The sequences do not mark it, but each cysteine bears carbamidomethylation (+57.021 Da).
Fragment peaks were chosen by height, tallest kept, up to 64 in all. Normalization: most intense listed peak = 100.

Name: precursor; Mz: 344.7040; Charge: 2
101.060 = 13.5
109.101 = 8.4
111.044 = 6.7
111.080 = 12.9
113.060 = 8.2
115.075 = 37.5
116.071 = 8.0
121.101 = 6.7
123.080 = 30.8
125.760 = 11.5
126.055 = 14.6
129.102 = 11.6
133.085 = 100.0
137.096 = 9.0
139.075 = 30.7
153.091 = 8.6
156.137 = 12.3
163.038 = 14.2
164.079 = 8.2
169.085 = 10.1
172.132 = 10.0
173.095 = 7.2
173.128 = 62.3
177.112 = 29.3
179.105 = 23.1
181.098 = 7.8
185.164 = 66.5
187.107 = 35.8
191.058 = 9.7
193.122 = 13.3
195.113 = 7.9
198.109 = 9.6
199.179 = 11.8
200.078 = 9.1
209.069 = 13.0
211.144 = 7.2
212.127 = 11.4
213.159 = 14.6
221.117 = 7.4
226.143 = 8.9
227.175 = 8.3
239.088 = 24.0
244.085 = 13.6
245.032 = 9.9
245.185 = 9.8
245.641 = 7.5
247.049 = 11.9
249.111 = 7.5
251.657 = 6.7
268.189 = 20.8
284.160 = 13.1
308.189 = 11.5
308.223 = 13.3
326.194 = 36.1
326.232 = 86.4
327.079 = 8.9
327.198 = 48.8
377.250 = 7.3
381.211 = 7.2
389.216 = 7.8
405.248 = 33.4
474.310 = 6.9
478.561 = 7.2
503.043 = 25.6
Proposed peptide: IPPPPPA (confidence 0.50)
Neutral mass: 687.393 Da
Annotated peaks:
101.060 = 13.5 [n/a]
109.101 = 8.4 [n/a]
111.044 = 6.7 [n/a]
111.080 = 12.9 [n/a]
113.060 = 8.2 [n/a]
115.075 = 37.5 [n/a]
116.071 = 8.0 [n/a]
121.101 = 6.7 [n/a]
123.080 = 30.8 [n/a]
125.760 = 11.5 [n/a]
126.055 = 14.6 [n/a]
129.102 = 11.6 [n/a]
133.085 = 100.0 [n/a]
137.096 = 9.0 [n/a]
139.075 = 30.7 [n/a]
153.091 = 8.6 [n/a]
156.137 = 12.3 [n/a]
163.038 = 14.2 [n/a]
164.079 = 8.2 [n/a]
169.085 = 10.1 [n/a]
172.132 = 10.0 [n/a]
173.095 = 7.2 [n/a]
173.128 = 62.3 [n/a]
177.112 = 29.3 [n/a]
179.105 = 23.1 [n/a]
181.098 = 7.8 [n/a]
185.164 = 66.5 [n/a]
187.107 = 35.8 [y2]
191.058 = 9.7 [n/a]
193.122 = 13.3 [n/a]
195.113 = 7.9 [n/a]
198.109 = 9.6 [n/a]
199.179 = 11.8 [n/a]
200.078 = 9.1 [n/a]
209.069 = 13.0 [n/a]
211.144 = 7.2 [b2]
212.127 = 11.4 [n/a]
213.159 = 14.6 [n/a]
221.117 = 7.4 [n/a]
226.143 = 8.9 [n/a]
227.175 = 8.3 [n/a]
239.088 = 24.0 [n/a]
244.085 = 13.6 [n/a]
245.032 = 9.9 [n/a]
245.185 = 9.8 [n/a]
245.641 = 7.5 [n/a]
247.049 = 11.9 [n/a]
249.111 = 7.5 [n/a]
251.657 = 6.7 [n/a]
268.189 = 20.8 [n/a]
284.160 = 13.1 [y3]
308.189 = 11.5 [n/a]
308.223 = 13.3 [n/a]
326.194 = 36.1 [n/a]
326.232 = 86.4 [n/a]
327.079 = 8.9 [n/a]
327.198 = 48.8 [n/a]
377.250 = 7.3 [n/a]
381.211 = 7.2 [y4]
389.216 = 7.8 [n/a]
405.248 = 33.4 [b4]
474.310 = 6.9 [n/a]
478.561 = 7.2 [n/a]
503.043 = 25.6 [n/a]

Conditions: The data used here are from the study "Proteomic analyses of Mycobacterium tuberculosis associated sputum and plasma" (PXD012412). The study covers Mycobacterium tuberculosis and Homo sapiens. Recorded for this sample: extract: FASP tryptic digest. The digesting enzyme was trypsin. Setup: Q Exactive, HCD.